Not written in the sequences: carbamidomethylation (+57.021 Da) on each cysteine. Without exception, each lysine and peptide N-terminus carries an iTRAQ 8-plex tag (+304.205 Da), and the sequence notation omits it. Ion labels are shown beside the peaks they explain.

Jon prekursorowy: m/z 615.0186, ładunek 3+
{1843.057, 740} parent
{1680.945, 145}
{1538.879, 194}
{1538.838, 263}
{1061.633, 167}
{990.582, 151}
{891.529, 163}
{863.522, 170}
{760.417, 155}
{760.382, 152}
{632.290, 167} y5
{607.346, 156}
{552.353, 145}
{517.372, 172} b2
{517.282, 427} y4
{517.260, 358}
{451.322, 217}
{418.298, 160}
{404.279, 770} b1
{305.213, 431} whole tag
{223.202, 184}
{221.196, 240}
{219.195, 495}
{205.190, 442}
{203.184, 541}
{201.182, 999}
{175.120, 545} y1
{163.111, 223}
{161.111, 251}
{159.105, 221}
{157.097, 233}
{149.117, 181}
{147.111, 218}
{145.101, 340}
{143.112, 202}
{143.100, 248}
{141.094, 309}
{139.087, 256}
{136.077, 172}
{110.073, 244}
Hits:
1) VLFDKDVNER 99%
Mods: only the fixed ones | Elemental formula: C68[13C]14H135N21[15N]2O24 | Error: -6.6 ppm | Matched intensity: 27% | Backbone bonds with an ion: 5 of 9 | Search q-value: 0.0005 | Species: Felis catus | Residues whose order the peaks leave open: F3-K5, V7-E9

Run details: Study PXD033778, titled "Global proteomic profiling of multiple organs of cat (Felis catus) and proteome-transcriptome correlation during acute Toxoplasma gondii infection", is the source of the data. Sample species: Felis catus. Digested with trypsin. Which instrument? TripleTOF 5600.